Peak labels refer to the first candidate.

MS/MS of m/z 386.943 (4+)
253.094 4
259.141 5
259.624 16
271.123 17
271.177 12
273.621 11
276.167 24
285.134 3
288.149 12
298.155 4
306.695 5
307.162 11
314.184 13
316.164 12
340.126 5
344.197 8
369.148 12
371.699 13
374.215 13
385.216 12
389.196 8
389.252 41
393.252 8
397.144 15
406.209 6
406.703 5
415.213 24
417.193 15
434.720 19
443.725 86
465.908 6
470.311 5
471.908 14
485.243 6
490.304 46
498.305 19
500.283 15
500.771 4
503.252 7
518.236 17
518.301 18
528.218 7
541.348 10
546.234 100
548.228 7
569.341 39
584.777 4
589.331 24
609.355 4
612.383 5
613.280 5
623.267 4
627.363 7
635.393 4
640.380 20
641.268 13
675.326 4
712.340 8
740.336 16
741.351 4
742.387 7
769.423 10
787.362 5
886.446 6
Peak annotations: 393.252 y3; 490.304 y4; 627.363 y5; 314.184 y5(2+); 742.387 y6; 371.699 y6(2+); 415.213 y7(2+); 886.446 y8; 443.725 y8(2+); 471.908 y12(3+); 288.149 b2; 417.193 b3; 546.234 b4; 273.621 b4(2+); 406.209 y7-H2O(2+); 406.703 y7-NH3(2+); 434.720 y8-H2O(2+); 271.123 b2-NH3; 528.218 b4-H2O; 389.196 a3; 518.236 a4; 253.094 int DH; 340.126 int SDH; 344.197 int PFV; 397.144 int GSDH
Suggested sequence: MREELGSDHPFVK
Match probability: 99%
Theoretical neutral mass: 1543.7453 Da
Share of listed intensity explained: 52%
Bond coverage: 10 of 12
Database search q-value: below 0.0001
From protein: Dipeptidyl-peptidase (MXAN_3774, Q1D5W7)
Protein positions: 459-471
Taxon: Myxococcus xanthus
Observed mass: 1543.743 Da
Probably co-isolated: VRELAAEITR, 3+, precursor 386.56. Ions: 276.167 y2; 389.252 y3; 498.305 b4; 569.341 b5; 589.331 y5; 640.380 b6; 769.423 b7

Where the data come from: Sample species: Myxococcus xanthus DK 1622. Sample details: strain: DK1622 background; material: cells. For digestion, trypsin was used. Instrument: Orbitrap Exploris 480, HCD.